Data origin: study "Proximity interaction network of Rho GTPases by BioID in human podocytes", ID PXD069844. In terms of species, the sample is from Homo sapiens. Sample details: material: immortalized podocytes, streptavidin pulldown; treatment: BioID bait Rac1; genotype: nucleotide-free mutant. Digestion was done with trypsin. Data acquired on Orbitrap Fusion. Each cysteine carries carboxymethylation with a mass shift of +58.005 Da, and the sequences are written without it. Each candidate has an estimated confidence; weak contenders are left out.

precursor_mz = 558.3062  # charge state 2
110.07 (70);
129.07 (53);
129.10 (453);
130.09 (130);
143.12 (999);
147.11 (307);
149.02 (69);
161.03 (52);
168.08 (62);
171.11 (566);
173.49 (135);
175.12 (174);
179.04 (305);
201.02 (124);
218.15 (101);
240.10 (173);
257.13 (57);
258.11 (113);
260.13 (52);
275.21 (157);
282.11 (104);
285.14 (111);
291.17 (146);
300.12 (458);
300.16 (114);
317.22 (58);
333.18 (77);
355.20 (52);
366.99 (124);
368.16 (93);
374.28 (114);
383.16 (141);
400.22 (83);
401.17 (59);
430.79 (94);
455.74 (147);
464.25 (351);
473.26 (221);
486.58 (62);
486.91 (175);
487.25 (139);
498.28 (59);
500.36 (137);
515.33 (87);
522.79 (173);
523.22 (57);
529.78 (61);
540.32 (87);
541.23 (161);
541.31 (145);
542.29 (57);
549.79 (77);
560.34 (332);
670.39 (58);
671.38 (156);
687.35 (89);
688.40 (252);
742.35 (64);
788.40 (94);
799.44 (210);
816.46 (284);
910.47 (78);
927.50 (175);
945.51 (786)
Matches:
#1 AVEQQGEVKK (0.99)
Calculated monoisotopic mass: 1114.5982 Da
Precursor error: -0.3 ppm
Share of listed intensity explained: 60%
Bonds covered: 8 of 9
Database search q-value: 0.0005
Observed mass: 1114.598 Da
Termini: one end was not made by the enzyme
Assigned peaks:
147.11 y1
275.21 y2
374.28 y3
560.34 y5
688.40 y6
816.46 y7
945.51 y8
473.26 y8++
522.79 y9++
171.11 b2
300.16 b3
742.35 b7
129.10 y1-H2O
130.09 y1-NH3
670.39 y6-H2O
671.38 y6-NH3
799.44 y7-NH3
400.22 y7-NH3++
927.50 y8-H2O
464.25 y8-H2O++
143.12 a2
549.79 prec-NH3++
240.10 internal EQ-H2O
257.13 internal QQ
258.11 internal EQ